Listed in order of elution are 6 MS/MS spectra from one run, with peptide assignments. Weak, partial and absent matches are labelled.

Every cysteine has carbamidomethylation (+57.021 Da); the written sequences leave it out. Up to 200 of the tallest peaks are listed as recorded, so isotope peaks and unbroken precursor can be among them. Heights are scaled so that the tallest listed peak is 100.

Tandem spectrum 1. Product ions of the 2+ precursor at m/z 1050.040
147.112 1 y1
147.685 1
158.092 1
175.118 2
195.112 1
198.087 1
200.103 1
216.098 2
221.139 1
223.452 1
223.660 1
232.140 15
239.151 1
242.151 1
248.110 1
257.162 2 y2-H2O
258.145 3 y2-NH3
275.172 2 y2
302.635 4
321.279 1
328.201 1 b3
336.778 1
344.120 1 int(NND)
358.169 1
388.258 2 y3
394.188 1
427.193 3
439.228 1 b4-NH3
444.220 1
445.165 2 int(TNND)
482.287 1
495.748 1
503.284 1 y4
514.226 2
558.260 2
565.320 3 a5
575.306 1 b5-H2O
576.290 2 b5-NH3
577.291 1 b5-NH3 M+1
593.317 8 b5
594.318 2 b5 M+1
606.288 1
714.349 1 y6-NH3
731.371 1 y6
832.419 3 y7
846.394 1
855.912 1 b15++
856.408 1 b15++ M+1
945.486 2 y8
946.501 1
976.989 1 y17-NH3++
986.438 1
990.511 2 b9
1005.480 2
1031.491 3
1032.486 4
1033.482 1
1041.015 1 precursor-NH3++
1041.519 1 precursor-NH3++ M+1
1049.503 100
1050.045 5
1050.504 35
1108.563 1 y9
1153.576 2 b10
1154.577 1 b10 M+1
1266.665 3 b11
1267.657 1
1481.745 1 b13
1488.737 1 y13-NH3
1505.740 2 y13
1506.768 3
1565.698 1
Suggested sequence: KAQQHPNSVYITNNDLQK selected as M+1 [almost certain]
Formula: C90H144N28O30
Stretches of unproven order: K1-Q3, Q4-H5, P6-V9

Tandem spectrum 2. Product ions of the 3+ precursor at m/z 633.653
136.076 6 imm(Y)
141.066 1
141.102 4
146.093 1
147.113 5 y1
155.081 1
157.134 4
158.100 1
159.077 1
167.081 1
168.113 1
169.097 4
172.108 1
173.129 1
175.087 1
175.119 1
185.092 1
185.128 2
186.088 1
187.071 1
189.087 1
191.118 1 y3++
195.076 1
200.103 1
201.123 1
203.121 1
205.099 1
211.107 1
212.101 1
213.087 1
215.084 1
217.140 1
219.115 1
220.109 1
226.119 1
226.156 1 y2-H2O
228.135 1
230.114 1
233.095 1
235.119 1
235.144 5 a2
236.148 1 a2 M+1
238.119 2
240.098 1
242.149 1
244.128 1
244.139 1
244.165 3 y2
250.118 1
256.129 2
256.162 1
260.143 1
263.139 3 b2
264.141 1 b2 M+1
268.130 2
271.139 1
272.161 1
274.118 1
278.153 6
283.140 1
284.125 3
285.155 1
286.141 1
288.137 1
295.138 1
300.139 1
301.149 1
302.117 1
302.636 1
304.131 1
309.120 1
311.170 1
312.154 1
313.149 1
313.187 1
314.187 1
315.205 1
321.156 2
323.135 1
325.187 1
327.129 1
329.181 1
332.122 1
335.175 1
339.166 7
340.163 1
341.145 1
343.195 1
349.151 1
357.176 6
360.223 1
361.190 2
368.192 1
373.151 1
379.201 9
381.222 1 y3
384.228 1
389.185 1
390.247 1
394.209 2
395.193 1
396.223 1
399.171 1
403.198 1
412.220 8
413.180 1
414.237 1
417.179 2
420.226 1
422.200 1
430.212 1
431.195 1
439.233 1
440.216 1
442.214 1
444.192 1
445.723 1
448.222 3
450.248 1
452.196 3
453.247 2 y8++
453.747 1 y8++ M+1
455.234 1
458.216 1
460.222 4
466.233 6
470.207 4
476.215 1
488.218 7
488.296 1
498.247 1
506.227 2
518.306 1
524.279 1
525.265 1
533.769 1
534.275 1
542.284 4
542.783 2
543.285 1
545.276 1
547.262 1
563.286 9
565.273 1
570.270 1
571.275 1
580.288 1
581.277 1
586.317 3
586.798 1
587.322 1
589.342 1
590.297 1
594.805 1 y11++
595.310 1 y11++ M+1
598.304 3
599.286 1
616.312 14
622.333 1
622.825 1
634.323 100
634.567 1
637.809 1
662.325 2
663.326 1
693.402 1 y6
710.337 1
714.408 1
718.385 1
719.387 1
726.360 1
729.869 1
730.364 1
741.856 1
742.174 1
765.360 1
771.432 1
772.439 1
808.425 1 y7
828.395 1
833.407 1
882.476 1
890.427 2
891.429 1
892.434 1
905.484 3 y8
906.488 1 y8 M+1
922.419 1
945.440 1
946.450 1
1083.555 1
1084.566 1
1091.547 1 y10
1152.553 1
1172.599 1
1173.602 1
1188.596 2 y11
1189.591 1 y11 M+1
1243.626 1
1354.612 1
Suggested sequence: VYVQGYPGEPDAQLHPK selected as M+1 [more likely than not]

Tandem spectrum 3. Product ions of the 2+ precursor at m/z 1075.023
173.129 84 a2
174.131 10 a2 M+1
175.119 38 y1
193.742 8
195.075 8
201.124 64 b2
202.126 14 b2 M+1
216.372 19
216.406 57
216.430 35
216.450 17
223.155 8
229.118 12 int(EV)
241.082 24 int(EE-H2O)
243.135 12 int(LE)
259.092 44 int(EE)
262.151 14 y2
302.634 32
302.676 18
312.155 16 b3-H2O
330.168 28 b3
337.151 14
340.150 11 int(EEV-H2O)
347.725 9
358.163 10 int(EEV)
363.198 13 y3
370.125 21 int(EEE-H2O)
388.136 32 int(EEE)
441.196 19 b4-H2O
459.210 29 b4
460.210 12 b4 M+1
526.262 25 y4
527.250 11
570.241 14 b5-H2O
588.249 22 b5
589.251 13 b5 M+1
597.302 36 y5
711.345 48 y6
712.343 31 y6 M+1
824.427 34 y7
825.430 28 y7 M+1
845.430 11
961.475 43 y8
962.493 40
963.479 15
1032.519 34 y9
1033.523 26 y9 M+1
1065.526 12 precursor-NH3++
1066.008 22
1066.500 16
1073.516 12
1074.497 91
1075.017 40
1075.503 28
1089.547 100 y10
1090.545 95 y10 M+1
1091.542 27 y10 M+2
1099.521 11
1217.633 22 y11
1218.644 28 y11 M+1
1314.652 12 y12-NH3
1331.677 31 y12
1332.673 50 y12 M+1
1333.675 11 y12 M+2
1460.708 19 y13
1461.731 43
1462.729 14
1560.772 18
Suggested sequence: SLEEEVENKGAHLNAYTSR selected as M+2 [highly likely]; or SLEEEVEN[Deamidated]KGAHLNAYTSR selected as M+1 [less likely]
The 1 Da shift has two readings: isotope or deamidation.
Formula: C90H143N27O34
Stretches of unproven order: S1-L2

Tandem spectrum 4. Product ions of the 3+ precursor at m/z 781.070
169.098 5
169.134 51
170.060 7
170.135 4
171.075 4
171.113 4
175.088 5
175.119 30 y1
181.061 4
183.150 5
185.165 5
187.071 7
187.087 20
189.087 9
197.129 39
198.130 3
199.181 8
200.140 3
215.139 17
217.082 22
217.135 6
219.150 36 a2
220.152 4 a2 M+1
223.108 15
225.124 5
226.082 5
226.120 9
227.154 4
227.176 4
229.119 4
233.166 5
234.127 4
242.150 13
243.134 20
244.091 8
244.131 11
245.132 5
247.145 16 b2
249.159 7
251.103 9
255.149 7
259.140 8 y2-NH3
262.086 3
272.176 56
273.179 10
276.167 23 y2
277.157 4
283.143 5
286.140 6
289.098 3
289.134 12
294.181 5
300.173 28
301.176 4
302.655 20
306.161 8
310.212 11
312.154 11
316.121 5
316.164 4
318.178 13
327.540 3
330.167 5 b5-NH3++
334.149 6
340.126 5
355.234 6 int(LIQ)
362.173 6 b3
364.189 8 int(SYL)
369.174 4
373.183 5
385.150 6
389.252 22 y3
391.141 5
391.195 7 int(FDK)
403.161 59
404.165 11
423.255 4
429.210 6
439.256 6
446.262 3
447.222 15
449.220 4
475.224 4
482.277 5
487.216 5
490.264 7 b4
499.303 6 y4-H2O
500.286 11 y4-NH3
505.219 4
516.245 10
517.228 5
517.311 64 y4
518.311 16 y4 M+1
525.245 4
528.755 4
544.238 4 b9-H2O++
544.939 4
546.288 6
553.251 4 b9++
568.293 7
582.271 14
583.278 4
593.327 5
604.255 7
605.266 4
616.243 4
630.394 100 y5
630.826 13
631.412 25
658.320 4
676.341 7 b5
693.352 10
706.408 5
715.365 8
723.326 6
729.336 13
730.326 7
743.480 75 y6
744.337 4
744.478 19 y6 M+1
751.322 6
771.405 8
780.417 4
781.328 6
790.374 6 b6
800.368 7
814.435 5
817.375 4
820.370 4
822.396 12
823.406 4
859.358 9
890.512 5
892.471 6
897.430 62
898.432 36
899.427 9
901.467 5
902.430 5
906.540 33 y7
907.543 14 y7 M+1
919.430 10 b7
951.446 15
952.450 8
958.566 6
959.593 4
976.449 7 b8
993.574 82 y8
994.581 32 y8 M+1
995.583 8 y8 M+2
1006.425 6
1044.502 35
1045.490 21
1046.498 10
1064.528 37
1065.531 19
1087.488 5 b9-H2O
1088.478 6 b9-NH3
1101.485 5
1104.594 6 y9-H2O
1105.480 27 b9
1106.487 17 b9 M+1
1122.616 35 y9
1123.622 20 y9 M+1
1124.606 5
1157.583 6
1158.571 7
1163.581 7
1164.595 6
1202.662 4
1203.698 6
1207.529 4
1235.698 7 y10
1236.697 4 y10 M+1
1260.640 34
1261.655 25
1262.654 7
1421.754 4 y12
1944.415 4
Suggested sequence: VFDKWNEGELESYLIQITR selected as M+1 [almost certain]
Formula: C107H162N26O33
Stretches of unproven order: V1-F2

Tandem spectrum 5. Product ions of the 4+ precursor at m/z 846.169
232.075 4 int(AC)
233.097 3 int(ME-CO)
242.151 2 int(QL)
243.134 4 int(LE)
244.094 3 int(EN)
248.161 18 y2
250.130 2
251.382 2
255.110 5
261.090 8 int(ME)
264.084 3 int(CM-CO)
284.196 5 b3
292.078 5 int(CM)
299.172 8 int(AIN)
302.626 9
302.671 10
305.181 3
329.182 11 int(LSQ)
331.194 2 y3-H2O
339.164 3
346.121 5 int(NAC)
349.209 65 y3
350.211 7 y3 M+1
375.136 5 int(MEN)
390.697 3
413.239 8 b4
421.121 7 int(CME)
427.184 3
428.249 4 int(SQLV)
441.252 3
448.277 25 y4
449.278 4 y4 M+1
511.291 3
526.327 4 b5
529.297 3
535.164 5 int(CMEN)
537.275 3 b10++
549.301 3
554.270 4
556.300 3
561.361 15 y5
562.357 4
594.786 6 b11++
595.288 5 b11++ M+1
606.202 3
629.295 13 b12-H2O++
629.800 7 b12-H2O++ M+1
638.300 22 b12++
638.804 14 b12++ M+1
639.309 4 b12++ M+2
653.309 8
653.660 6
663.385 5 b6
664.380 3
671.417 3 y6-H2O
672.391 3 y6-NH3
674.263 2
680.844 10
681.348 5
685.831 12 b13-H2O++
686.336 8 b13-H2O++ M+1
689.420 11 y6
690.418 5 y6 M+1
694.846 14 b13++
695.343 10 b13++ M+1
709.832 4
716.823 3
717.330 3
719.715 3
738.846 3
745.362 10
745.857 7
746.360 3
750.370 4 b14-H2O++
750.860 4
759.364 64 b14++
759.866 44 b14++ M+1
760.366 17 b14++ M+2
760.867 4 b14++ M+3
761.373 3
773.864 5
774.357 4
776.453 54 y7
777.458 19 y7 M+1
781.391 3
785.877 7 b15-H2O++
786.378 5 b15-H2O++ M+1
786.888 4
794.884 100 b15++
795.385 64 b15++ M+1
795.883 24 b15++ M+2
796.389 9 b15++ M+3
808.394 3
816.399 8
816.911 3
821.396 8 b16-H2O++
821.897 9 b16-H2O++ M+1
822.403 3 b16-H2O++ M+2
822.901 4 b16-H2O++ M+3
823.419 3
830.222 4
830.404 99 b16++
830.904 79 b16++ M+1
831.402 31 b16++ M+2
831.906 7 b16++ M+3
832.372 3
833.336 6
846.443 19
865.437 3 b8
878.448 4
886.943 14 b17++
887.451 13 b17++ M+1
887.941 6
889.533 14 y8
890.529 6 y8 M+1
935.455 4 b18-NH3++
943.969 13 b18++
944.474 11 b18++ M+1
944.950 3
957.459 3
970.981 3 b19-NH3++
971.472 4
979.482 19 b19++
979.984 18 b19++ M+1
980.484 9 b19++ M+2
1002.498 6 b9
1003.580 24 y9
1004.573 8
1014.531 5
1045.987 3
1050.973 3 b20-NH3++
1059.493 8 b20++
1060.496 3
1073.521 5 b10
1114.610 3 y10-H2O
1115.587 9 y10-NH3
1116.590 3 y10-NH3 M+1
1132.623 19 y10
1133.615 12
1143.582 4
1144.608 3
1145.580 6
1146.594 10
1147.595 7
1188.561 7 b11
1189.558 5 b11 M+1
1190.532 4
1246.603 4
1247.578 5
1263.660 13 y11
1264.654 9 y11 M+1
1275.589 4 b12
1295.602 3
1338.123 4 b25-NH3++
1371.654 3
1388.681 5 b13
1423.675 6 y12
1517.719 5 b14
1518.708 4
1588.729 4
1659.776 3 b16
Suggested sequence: GLLELHSDHADSLEAAINACMENLSQLVTTK selected as M+1 [almost certain]
Formula: C142H234N40O51S2
Stretches of unproven order: G1-L3, S7-D8, T30-K31

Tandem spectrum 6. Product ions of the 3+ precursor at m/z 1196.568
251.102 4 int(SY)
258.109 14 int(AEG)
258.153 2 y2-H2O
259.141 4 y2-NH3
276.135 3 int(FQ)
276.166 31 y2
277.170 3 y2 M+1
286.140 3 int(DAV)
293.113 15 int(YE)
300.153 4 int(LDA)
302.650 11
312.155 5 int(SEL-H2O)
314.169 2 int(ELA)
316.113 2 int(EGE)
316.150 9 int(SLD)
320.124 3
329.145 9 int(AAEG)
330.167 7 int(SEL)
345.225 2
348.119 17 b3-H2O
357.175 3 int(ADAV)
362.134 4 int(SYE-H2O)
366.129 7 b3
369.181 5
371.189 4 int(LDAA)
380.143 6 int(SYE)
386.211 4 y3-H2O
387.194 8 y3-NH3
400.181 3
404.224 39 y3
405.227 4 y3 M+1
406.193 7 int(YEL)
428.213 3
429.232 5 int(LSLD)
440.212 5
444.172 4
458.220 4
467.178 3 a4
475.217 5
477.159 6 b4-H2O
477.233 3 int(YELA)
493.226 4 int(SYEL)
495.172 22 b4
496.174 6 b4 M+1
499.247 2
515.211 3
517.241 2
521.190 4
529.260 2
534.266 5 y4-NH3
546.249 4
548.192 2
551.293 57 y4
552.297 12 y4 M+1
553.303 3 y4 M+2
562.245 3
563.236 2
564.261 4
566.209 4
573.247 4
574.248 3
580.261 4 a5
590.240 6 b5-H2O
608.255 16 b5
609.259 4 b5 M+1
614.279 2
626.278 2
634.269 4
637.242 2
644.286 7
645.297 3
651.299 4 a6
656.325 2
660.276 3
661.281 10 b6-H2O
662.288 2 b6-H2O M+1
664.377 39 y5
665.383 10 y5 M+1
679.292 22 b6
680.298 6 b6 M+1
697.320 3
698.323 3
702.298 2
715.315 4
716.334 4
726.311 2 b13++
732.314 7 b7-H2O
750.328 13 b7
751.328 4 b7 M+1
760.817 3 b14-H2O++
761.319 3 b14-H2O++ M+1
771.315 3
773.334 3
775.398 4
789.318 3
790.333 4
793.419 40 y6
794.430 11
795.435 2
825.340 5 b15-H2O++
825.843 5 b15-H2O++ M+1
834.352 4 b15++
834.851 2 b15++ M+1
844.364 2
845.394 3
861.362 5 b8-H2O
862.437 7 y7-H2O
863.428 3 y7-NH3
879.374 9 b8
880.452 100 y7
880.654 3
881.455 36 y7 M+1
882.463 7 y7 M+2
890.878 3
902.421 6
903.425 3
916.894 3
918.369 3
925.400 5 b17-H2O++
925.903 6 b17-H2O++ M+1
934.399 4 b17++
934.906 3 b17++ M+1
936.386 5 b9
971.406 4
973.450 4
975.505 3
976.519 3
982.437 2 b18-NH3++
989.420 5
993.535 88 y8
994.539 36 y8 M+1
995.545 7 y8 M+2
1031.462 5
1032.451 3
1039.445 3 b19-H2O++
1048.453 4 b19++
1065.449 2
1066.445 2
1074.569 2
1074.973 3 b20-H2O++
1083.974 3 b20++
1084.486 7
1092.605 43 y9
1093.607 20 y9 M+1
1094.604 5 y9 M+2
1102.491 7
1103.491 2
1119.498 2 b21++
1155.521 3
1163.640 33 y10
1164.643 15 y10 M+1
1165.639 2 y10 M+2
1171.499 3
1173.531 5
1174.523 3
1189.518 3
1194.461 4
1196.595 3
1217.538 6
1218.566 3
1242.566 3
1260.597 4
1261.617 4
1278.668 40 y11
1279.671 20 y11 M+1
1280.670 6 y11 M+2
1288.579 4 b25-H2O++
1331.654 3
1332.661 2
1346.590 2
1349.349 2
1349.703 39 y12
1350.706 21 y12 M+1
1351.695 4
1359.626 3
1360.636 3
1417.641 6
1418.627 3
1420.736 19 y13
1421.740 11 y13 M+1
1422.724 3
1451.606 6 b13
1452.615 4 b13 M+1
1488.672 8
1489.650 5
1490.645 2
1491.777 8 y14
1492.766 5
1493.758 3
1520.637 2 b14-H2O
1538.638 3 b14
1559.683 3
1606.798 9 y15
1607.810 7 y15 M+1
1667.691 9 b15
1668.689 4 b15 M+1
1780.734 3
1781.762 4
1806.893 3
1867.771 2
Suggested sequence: DSYELAAEGEEKESELSLDAAADAVLSELFQTR selected as M+1 [almost certain]
Formula: C153H240N38O61
Stretches of unproven order: D1-Y3, E10-E13, L16-S17, T32-R33

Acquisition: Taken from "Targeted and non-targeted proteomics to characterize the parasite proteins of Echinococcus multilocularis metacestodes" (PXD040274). Organism(s): Echinococcus multilocularis. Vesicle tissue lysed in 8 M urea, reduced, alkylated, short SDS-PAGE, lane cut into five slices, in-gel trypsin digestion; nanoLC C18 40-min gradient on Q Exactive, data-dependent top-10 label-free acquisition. Sample details: material: metacestode vesicle tissue; method: nanoLC C18, Q Exactive, data-dependent label-free. The digesting enzyme was trypsin. Which fragmentation method? HCD.